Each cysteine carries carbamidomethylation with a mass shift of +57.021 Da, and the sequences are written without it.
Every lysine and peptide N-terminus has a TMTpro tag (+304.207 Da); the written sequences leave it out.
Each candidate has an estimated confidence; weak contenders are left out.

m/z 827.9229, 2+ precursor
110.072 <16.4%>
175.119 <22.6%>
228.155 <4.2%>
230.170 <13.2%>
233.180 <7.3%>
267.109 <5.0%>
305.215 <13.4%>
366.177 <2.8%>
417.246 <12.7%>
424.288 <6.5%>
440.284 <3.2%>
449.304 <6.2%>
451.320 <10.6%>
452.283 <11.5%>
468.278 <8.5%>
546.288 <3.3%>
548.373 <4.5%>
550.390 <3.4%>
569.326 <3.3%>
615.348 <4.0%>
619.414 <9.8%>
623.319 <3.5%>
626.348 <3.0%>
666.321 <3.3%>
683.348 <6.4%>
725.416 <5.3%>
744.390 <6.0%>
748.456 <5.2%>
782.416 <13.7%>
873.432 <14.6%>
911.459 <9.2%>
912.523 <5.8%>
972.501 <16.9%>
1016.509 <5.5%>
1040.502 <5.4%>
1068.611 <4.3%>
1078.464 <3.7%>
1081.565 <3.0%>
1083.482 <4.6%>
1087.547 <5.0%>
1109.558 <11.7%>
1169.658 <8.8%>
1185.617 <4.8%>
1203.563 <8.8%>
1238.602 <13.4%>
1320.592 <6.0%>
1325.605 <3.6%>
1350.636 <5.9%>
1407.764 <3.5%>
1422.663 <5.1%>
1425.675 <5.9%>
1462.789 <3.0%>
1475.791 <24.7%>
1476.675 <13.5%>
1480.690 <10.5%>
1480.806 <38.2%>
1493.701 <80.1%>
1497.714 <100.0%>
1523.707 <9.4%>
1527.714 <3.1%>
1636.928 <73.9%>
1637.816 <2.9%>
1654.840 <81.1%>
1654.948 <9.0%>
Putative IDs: {"FYEEVHELER": "99%"}
PTMs: only the fixed ones
Elemental formula: C69[13C]7H112N16[15N]2O23
Calculated mass: 1653.8323 Da
Intensity explained: 35%
Precursor neutral mass: 1653.831 Da
Order taken from the database: L8-E9
Explained peaks:
p	1654.840
y1	175.119
b5	972.501
imm. H	110.072
b4	873.432
y6	782.416
b7	1238.602
whole tag	305.215
y3	417.246
b6	1109.558
b1	452.283
y7	911.459
y9	1203.563
a1	424.288
y5	683.348
b3	744.390
y8	1040.502
b2	615.348
y5-NH3	666.321
y4	546.288
a6	1081.565
internal EVH	366.177

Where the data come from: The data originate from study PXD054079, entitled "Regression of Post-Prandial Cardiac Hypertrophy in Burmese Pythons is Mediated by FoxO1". The sample derives from Python bivittatus. Conditions of this sample: material: heart ventricle tissue; mixed: pooled feeding timepoints (TMT multiplex). The proteins had been digested by trypsin. The spectra were recorded on Q Exactive HF-X. Note that fragments of known charge are reported as if singly charged.